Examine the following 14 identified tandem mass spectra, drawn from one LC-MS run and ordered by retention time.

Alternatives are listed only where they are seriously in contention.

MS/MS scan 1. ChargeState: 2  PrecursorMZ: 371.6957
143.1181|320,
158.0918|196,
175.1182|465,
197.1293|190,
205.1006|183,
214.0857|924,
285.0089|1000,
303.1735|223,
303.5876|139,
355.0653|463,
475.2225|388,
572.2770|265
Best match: AVPGDGAR (high, 98%)
PTMs: none
Error: -0.1 ppm
Species: Mycobacterium tuberculosis
Annotated peaks: 175.1182 -> y1; 303.1735 -> y3; 475.2225 -> y5; 572.2770 -> y6; 158.0918 -> y1-NH3; 143.1181 -> a2

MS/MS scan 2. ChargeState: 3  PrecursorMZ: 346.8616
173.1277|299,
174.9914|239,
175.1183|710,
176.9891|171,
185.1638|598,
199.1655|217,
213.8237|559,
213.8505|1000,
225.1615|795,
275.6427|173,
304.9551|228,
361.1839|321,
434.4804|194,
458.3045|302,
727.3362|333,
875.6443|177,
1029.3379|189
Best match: VIVSAAHADR (fairly high, 90%)
PTMs: none
Error: +1.1 ppm
Species: Mycobacterium tuberculosis
Annotated peaks: 175.1183 -> y1; 361.1839 -> y3; 727.3362 -> y7; 185.1638 -> a2

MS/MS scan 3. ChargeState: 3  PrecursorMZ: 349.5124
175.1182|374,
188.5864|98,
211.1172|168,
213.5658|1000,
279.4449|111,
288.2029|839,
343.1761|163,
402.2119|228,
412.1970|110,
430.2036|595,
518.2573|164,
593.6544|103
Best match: ARDSVDDIR (high, 99%)
PTMs: none
Error: +0.1 ppm
Species: Mycobacterium tuberculosis
Annotated peaks: 175.1182 -> y1; 288.2029 -> y2; 518.2573 -> y4; 343.1761 -> b3; 430.2036 -> b4; 211.1172 -> b2-NH3; 412.1970 -> b4-H2O; 402.2119 -> a4

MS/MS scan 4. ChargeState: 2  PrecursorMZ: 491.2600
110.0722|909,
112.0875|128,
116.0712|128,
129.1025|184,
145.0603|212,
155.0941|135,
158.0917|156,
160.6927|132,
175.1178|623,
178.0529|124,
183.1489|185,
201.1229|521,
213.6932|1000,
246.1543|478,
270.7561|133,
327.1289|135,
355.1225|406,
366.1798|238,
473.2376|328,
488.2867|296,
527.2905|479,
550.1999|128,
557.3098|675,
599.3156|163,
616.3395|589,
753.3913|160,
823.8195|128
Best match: DIHQLEAR (high, 99%)
PTMs: none
Error: +1.5 ppm
Species: Mycobacterium tuberculosis
Annotated peaks: 175.1178 -> y1; 246.1543 -> y2; 488.2867 -> y4; 616.3395 -> y5; 753.3913 -> y6; 366.1798 -> b3; 158.0917 -> y1-NH3; 599.3156 -> y5-NH3; 201.1229 -> a2; 110.0722 -> imm. H; 112.0875 -> imm. R-NH3

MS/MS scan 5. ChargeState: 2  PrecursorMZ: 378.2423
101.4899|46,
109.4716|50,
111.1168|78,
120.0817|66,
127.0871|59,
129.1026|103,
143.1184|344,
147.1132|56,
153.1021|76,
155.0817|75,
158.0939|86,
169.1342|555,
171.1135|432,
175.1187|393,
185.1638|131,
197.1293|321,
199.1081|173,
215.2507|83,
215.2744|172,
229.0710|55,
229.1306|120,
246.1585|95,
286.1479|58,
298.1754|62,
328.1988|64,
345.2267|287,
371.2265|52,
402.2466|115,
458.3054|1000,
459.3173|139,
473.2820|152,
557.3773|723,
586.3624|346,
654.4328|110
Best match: TPVIVAR (high, 99%)
PTMs: none
Error: -0.1 ppm
Species: Mycobacterium tuberculosis
Annotated peaks: 175.1187 -> y1; 246.1585 -> y2; 345.2267 -> y3; 458.3054 -> y4; 557.3773 -> y5; 654.4328 -> y6; 199.1081 -> b2; 298.1754 -> b3; 158.0939 -> y1-NH3; 229.1306 -> y2-NH3; 328.1988 -> y3-NH3; 171.1135 -> a2; 169.1342 -> internal-PV-CO; 197.1293 -> internal-PV

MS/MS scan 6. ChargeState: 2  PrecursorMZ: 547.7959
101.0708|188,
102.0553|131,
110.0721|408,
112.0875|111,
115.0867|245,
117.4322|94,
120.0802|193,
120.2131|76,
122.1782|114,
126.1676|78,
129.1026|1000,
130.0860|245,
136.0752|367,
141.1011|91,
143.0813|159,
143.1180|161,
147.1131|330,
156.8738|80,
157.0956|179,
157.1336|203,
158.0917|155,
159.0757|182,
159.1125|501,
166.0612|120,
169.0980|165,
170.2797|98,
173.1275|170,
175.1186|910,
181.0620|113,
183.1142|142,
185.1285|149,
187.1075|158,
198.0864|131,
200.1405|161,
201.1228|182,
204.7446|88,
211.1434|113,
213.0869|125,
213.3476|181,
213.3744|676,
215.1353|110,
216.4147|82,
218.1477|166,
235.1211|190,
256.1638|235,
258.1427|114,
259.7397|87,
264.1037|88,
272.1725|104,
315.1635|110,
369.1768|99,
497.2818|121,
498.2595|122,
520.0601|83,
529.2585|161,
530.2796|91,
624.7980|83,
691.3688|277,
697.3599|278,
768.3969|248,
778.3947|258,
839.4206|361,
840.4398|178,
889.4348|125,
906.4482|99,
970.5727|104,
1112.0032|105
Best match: AALAAAQHWR (high, 99%)
PTMs: none
Error: -0.8 ppm
Species: Mycobacterium tuberculosis
Annotated peaks: 175.1186 -> y1; 498.2595 -> y3; 697.3599 -> y5; 768.3969 -> y6; 839.4206 -> y7; 143.0813 -> b2; 256.1638 -> b3; 158.0917 -> y1-NH3; 115.0867 -> a2; 101.0708 -> imm. Q; 110.0721 -> imm. H; 112.0875 -> imm. R-NH3

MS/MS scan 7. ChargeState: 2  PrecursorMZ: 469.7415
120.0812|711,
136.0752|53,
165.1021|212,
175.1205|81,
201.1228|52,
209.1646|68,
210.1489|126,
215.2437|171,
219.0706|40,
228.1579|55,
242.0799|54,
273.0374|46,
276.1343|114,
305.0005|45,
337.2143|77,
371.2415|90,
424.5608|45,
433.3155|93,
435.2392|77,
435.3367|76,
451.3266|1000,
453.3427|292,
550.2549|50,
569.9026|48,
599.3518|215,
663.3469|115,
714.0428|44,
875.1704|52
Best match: FQLDIM[+15.9949]R (high, 99%)
PTMs: oxidation on M6
Error: -0.7 ppm
Species: Mycobacterium tuberculosis
Annotated peaks: 175.1205 -> y1; 435.2392 -> y3; 550.2549 -> y4; 663.3469 -> y5; 276.1343 -> b2; 371.2415 -> y3-CH4SO; 599.3518 -> y5-CH4SO; 120.0812 -> imm. F

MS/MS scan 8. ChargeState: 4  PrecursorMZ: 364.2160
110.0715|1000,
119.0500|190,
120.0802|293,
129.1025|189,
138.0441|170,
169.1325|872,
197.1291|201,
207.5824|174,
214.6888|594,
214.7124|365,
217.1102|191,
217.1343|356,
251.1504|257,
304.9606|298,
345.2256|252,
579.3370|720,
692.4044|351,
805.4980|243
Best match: APVPFHLLPHVAR (fairly high, 90%)
PTMs: none
Error: -0.3 ppm
Species: Mycobacterium tuberculosis
Annotated peaks: 345.2256 -> y3; 579.3370 -> y5; 805.4980 -> y7; 110.0715 -> imm. H; 120.0802 -> imm. F

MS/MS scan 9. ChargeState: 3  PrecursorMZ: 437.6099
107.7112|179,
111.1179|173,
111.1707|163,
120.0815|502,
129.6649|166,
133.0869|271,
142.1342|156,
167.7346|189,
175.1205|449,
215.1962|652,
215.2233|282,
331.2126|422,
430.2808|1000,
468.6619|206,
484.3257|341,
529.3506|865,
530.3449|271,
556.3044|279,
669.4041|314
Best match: DKLAQLLVVGVR (high, 99%)
PTMs: none
Error: -0.2 ppm
Species: Mycobacterium tuberculosis
Annotated peaks: 175.1205 -> y1; 331.2126 -> y3; 430.2808 -> y4; 529.3506 -> y5; 669.4041 -> b6

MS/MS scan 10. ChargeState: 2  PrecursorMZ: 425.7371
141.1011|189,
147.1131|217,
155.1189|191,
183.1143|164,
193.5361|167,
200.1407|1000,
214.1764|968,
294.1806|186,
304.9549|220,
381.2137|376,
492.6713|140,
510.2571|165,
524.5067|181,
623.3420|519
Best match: NILESFK (high, 99%)
PTMs: none
Error: +0.0 ppm
Species: Mycobacterium tuberculosis
Annotated peaks: 147.1131 -> y1; 294.1806 -> y2; 381.2137 -> y3; 510.2571 -> y4; 623.3420 -> y5; 200.1407 -> a2

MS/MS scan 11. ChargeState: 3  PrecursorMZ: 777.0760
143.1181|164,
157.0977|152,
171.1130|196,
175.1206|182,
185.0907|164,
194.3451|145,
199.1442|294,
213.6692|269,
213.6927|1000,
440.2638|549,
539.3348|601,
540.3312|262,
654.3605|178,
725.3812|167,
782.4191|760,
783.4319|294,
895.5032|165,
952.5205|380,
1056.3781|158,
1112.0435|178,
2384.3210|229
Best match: SPIDLADHAVTSGLGLGADVPAPR (fairly high, 90%)
PTMs: none
Error: -0.5 ppm
Species: Mycobacterium tuberculosis
Annotated peaks: 175.1206 -> y1; 440.2638 -> y4; 539.3348 -> y5; 654.3605 -> y6; 725.3812 -> y7; 782.4191 -> y8; 895.5032 -> y9; 952.5205 -> y10; 185.0907 -> b2; 157.0977 -> a2; 143.1181 -> internal-AV-CO; 171.1130 -> internal-AV

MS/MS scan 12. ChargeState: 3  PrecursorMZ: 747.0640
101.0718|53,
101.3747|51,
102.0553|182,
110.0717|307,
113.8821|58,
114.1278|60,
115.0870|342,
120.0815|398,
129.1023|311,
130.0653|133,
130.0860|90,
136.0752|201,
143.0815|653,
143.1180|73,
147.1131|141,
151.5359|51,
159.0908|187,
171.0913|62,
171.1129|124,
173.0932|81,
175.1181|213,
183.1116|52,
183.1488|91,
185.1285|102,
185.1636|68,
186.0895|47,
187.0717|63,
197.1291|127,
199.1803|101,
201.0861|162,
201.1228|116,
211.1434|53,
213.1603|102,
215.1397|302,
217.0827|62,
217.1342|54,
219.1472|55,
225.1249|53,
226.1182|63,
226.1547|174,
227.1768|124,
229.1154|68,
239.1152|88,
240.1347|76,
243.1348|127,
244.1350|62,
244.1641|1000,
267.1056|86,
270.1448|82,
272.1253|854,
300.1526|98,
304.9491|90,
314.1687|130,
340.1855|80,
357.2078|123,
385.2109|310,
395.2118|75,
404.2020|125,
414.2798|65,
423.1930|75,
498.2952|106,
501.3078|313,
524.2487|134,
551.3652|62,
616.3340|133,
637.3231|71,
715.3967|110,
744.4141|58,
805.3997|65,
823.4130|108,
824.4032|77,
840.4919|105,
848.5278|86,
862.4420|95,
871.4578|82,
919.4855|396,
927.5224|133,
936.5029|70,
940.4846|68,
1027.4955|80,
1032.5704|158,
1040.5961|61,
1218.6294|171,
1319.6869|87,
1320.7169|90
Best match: AAEILGVEHTWLGFVDSGLPK (high, 99%)
PTMs: none
Error: +0.8 ppm
Species: Mycobacterium tuberculosis
Annotated peaks: 147.1131 -> y1; 244.1641 -> y2; 501.3078 -> y5; 616.3340 -> y6; 715.3967 -> y7; 919.4855 -> y9; 1032.5704 -> y10; 1218.6294 -> y11; 1319.6869 -> y12; 871.4578 -> y16^2+; 143.0815 -> b2; 272.1253 -> b3; 385.2109 -> b4; 498.2952 -> b5; 1320.7169 -> b12; 129.1023 -> y1-H2O; 130.0860 -> y1-NH3; 226.1547 -> y2-H2O; 300.1526 -> y6-NH3^2+; 862.4420 -> y16-H2O^2+; 115.0870 -> a2; 143.1180 -> internal-LG-CO; 171.1129 -> internal-LG; 173.0932 -> internal-AE-CO; 183.1488 -> internal-LP-CO; 199.1803 -> internal-IL-CO; 201.0861 -> internal-AE; 211.1434 -> internal-LP; 215.1397 -> internal-EI-CO; 225.1249 -> internal-EI-H2O; 227.1768 -> internal-IL; 239.1152 -> internal-HT; 243.1348 -> internal-EI; 102.0553 -> imm. E; 110.0717 -> imm. H; 120.0815 -> imm. F; 159.0908 -> imm. W

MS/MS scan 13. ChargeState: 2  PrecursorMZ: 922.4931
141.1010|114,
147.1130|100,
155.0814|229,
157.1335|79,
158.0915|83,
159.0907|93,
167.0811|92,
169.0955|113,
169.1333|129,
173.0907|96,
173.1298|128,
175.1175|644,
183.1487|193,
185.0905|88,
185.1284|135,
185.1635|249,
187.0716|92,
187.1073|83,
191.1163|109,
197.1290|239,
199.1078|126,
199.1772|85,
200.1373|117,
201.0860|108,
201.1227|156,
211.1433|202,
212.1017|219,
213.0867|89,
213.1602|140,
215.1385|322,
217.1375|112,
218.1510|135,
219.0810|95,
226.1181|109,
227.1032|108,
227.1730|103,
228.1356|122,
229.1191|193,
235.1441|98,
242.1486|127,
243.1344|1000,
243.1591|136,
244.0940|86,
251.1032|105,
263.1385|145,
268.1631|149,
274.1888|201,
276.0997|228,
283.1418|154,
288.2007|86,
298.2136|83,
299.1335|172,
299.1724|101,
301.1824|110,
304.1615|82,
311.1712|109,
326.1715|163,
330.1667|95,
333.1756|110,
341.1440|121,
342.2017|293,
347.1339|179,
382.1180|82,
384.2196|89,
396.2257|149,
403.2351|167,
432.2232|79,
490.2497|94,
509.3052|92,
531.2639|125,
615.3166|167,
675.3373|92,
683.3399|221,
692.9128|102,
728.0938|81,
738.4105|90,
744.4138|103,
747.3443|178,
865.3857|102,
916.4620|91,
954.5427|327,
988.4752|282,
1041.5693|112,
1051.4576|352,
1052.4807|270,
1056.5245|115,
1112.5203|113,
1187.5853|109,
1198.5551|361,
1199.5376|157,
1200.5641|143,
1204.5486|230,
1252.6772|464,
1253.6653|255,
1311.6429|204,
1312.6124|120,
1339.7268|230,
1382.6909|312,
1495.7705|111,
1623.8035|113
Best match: LEVYSPNSPLGGALIDAK (fairly high, 90%)
PTMs: none
Error: -0.6 ppm
Species: Mycobacterium tuberculosis
Annotated peaks: 147.1130 -> y1; 218.1510 -> y2; 333.1756 -> y3; 744.4138 -> y8; 1252.6772 -> y13; 1339.7268 -> y14; 243.1344 -> b2; 342.2017 -> b3; 200.1373 -> y2-H2O; 201.1227 -> y2-NH3; 215.1385 -> a2

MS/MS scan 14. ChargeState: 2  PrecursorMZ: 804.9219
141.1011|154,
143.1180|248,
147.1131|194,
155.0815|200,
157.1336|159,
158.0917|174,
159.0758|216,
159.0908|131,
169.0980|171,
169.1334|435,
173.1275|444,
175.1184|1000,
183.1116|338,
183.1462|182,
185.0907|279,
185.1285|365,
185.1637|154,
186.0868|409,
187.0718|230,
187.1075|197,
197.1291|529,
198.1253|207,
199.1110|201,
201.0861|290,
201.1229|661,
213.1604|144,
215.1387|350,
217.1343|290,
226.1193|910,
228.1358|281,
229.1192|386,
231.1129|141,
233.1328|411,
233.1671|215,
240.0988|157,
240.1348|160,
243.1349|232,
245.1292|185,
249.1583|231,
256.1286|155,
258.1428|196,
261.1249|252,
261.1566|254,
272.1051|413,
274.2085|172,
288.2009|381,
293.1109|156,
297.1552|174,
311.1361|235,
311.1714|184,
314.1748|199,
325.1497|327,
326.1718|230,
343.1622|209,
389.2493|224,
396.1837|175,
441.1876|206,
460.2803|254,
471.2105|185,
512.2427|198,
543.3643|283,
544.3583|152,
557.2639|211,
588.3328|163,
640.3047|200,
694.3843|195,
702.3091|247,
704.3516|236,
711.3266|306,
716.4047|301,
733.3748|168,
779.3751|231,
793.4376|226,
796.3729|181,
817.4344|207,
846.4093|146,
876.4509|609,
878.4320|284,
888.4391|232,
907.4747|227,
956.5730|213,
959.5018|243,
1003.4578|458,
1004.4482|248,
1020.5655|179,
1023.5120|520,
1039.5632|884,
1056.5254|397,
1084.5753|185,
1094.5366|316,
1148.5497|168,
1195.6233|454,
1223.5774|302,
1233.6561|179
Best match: EVNAGVYAFDIAALR (high, 99%)
PTMs: none
Error: -0.9 ppm
Species: Mycobacterium tuberculosis
Annotated peaks: 175.1184 -> y1; 288.2009 -> y2; 543.3643 -> y5; 1039.5632 -> y9; 1195.6233 -> y11; 229.1192 -> b2; 343.1622 -> b3; 471.2105 -> b5; 158.0917 -> y1-NH3; 325.1497 -> b3-H2O; 396.1837 -> b4-H2O; 201.1229 -> a2

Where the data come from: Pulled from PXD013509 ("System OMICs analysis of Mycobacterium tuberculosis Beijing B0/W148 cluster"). Sample: Mycobacterium tuberculosis. Proteogenomic and multi-omics characterisation of Mycobacterium tuberculosis strain RUS_B0, a representative of the Beijing B0/W148 cluster, compared with reference strain H37Rv. Label-free proteomics of cultured cells was combined with genome and RNA-seq data to find expression differences, correct gene start sites and identify new genes; the H37Rv proteome came from a separate dataset. Sample details: material: cells; medium: Middlebrook 7H9 with OADC; extract: whole-cell lysate, in-gel trypsin digest. Proteins were proteolysed with trypsin. For these measurements the instrument was Q Exactive.